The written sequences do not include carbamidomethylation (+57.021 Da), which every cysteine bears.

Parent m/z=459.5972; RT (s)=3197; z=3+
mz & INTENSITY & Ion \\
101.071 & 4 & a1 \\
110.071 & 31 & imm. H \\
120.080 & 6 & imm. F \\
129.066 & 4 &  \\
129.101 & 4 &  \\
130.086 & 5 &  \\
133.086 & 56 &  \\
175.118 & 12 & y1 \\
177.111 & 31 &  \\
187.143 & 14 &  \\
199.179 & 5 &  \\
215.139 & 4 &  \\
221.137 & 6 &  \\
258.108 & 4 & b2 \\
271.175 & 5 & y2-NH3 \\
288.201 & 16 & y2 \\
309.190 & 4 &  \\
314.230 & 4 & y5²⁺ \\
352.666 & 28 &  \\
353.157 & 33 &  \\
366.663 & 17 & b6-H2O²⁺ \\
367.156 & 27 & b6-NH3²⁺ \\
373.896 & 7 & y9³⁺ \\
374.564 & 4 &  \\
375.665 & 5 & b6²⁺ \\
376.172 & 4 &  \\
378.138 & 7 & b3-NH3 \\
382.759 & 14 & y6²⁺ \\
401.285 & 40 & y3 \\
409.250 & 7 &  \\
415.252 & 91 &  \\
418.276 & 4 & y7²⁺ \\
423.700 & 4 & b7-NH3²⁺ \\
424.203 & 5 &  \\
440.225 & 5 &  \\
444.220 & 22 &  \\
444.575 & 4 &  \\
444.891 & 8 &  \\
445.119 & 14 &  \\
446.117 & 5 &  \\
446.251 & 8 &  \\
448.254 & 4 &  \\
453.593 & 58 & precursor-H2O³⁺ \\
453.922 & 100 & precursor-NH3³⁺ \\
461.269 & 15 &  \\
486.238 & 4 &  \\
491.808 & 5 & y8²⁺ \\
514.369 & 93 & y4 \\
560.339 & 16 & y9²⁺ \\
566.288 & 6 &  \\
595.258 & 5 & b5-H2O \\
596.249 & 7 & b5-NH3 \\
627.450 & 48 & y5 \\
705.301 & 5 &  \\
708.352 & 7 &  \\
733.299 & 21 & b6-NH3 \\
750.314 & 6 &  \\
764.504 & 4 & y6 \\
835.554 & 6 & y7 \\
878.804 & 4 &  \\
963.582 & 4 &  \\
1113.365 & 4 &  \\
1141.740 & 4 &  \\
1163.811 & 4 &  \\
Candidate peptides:
* QEHFAHLLILR: almost certain
Modified residues: none
Error: -1.9 ppm
Intensity explained: 57%
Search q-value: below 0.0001
Specificity: one end was not made by the enzyme
Order taken from the database: Q1-E2

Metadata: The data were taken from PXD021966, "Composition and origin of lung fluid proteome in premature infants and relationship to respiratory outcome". The sample was taken from Homo sapiens. Sample conditions: material: tracheal aspirate; clinical group: intubated premature infant with lung injury. Enzyme: trypsin. Peptides were fragmented with HCD and the spectra were recorded on Q Exactive.